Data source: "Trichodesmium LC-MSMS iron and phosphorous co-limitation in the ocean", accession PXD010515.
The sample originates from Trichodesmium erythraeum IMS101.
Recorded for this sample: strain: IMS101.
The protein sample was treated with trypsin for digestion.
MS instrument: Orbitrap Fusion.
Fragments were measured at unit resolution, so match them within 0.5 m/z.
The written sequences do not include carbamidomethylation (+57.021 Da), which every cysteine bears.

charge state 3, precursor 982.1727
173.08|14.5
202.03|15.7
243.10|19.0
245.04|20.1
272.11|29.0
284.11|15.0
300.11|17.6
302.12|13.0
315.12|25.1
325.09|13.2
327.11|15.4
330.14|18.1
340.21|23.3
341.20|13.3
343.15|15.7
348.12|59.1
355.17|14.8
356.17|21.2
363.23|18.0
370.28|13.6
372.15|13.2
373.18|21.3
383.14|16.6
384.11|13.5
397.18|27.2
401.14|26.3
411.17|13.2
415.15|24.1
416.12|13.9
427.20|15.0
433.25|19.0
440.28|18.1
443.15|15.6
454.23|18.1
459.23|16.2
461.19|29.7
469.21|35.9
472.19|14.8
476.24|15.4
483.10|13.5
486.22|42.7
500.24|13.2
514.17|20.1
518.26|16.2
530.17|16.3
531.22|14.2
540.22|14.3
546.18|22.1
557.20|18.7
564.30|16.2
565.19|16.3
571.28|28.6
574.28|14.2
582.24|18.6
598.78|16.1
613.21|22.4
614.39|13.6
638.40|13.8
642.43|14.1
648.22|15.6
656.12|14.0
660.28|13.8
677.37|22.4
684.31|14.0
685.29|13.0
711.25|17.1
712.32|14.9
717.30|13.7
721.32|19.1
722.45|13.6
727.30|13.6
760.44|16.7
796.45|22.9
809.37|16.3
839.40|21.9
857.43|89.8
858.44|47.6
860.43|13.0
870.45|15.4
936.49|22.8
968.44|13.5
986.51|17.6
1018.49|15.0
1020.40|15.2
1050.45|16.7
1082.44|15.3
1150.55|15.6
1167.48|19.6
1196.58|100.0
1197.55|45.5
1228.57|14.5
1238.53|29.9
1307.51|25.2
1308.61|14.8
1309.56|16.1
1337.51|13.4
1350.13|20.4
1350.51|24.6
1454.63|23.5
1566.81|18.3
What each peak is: {"b3+": 272.11, "y3+": 363.23, "a4+": 373.18, "b4-H2O+": 383.14, "b4+": 401.14, "y4-NH3+": 459.23, "y4+": 476.24, "a5+": 486.22, "b5+": 514.17, "b6+": 571.28, "y10++": 598.78, "y5+": 613.21, "b7+": 684.31, "y6+": 760.44, "y7-H2O+": 839.40, "y7+": 857.43, "y7+ 13C": 858.44, "y8-H2O+": 968.44, "y8+": 986.51, "y18++ or y9-NH3+": 1082.44, "y10+": 1196.58, "y10+ 13C": 1197.55, "y23++": 1337.51, "y13+": 1566.81}
Best candidate: VGDEIGIPSYISFLEQPLEPFHITDK (0.99)
Calculated mass: 2943.4906 Da
Precursor error: +1.9 ppm
Matched intensity: 33%
Cleavages seen: 13 of 25
Species: Trichodesmium erythraeum
Measured neutral mass: 2943.496 Da
Residues whose order the peaks leave open: V1-D3, P8-F13, L14-Q16, P17-L18, T24-K26